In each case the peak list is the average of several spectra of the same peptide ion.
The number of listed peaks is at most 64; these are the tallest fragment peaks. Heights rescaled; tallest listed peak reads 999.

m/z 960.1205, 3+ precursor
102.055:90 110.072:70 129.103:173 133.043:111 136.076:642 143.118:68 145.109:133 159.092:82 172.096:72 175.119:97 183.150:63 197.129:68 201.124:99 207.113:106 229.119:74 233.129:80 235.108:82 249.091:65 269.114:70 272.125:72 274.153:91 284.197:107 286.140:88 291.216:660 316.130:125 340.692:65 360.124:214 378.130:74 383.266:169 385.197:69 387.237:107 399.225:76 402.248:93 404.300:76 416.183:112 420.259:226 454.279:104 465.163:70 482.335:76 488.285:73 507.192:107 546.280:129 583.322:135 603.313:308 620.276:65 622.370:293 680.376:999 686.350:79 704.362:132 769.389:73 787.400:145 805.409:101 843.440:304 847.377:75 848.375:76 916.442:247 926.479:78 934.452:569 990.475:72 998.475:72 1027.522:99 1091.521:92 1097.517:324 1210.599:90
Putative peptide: [iTRAQ4plex]-EITDTTEYLSFDDLTM[Oxidation]YPYEK[iTRAQ4plex]
Estimated confidence: 0.99
Mods: an iTRAQ 4-plex tag on the N-terminus, oxidation on M16 and an iTRAQ 4-plex tag on K21
Formula: C124[13C]6H192N24[15N]2O45S
Theoretical neutral mass: 2877.3398 Da
Residues whose order the peaks leave open: S10-L14
Fragment annotation:
102.055	imm. E
136.076	imm. Y
145.109	cleaved tag
201.124	int(LS)
207.113	int(SF-CO)
229.119	int(DL)
235.108	int(SF)
249.091	int(TM[Oxidation])
274.153	b1
291.216	y1
340.692	y4++
378.130	int(FDD)
387.237	b2
402.248	y2-H2O
420.259	y2
465.163	int(SFDD)
488.285	b3
583.322	y3
603.313	b4
680.376	y4
686.350	b5-H2O
704.362	b5
787.400	b6-H2O
805.409	b6
843.440	y5
916.442	b7-H2O
926.479	y6-CH4SO
934.452	b7
990.475	y6
1027.522	y7-CH4SO
1091.521	y7
1097.517	b8
1210.599	b9

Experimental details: The material is from Plasmodium falciparum. Fragmented using HCD.